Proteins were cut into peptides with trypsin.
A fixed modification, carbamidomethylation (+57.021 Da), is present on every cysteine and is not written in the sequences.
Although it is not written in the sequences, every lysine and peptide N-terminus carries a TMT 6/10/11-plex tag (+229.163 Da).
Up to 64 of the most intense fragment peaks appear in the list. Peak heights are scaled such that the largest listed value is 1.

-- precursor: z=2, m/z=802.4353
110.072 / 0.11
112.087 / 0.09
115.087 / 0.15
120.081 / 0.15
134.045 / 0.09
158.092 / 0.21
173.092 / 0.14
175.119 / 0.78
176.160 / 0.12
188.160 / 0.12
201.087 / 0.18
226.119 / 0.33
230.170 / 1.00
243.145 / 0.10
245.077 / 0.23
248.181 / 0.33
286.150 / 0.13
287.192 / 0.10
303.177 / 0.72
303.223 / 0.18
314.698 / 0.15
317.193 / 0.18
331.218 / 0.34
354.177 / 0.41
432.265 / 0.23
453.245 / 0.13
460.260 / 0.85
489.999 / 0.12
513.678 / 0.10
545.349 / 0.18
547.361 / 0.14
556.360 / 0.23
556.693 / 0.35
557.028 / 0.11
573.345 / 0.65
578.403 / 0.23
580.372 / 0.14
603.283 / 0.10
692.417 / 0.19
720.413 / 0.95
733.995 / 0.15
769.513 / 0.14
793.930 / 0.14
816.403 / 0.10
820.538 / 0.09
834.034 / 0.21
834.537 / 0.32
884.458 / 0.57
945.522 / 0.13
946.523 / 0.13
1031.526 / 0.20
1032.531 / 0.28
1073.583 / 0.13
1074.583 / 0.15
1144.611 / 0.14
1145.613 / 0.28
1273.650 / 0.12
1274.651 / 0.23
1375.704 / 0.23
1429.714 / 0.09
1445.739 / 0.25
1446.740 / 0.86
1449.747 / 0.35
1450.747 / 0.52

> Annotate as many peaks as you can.
175.119 [y1 +R], 303.177 [y2 +Q], 884.458 [y7], 1031.526 [y8 +F], 1144.611 [y9 +L], 1273.650 [y10 +E], 331.218 [b1 +T], 460.260 [b2 +E], 573.345 [b3 +L], 720.413 [b4 +F], 945.522 [b6 +PQ], 1073.583 [b7 +Q], 158.092 [y1-NH3], 286.150 [y2-NH3], 303.223 [a1], 432.265 [a2], 545.349 [a3], 692.417 [a4], 793.930 [precursor-NH3++], 226.119 [int PQ], 354.177 [int PQQ], 453.245 [int PQQV], 112.087 [R-NH3 immonium], 120.081 [F immonium], 230.170 [intact tag], 946.523 [b6 iso1], 1074.583 [b7 iso1]

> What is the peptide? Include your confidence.
1. TELFPQQVEQR | 99%